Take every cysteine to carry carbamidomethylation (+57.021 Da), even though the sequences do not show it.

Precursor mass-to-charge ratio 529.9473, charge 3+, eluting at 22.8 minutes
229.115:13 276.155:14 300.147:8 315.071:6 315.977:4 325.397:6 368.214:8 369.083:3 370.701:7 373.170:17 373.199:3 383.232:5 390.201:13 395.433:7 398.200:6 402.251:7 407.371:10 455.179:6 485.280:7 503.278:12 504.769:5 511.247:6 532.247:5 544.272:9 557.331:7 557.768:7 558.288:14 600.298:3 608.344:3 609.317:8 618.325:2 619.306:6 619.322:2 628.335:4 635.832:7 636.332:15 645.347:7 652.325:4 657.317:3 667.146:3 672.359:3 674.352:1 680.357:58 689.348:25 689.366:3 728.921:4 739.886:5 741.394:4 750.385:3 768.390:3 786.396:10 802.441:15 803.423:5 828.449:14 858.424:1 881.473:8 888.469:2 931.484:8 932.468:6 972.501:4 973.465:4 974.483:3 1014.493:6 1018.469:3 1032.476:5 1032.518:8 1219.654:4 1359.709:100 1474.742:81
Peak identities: 276.155 y2, 390.201 y3, 503.278 y4, 689.348 y6, 802.441 y7, 931.484 y8, 1032.518 y9, 609.317 y11++, 1359.709 y13, 680.357 y13++, 1474.742 y14, 229.115 b2, 786.396 b8, 373.170 y3-NH3, 485.280 y4-H2O, 600.298 y5-H2O, 1014.493 y9-H2O, 635.832 y12-H2O++, 636.332 y12-NH3++, 768.390 b8-H2O, 881.473 b9-H2O
Candidates, best first: {"LDAAGKTELADINEK": "firm"}
Mods: none; Chemical formula: C67H114N18O26; Calculated monoisotopic mass: 1586.8152 Da; Error: +3.1 ppm; Intensity explained: 64%; Cleavages seen: 10 of 14; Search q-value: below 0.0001; From protein: Dcp, peptidyl-dipeptidase Dcp (dcp, Q578Z9); Protein positions: 153-167

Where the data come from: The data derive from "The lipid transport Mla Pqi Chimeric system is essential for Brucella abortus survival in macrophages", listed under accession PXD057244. Sample: Brucella abortus. Digestion was done with trypsin. Source instrument: timsTOF Pro.